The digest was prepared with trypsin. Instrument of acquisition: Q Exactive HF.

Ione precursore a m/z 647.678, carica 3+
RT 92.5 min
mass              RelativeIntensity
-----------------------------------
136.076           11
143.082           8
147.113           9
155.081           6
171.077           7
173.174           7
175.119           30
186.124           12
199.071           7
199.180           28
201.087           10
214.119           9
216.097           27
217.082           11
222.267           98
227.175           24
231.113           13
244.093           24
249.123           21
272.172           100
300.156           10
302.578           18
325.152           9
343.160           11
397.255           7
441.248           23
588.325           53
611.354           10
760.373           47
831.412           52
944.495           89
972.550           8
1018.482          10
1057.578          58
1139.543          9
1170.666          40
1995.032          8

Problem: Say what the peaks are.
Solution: 175.119 y1, 588.325 y4, 760.373 y6, 831.412 y7, 944.495 y8, 1057.578 y9, 1170.666 y10, 216.097 b2, 199.071 b2-NH3, 186.124 internal NV-CO, 199.180 internal LI-CO, 214.119 internal NV, 227.175 internal LI, 244.093 internal EN, 325.152 internal NVE-H2O, 343.160 internal NVE, 136.076 Imm-Y

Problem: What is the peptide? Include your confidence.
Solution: NTNVENVLILAGDHLYR (confident)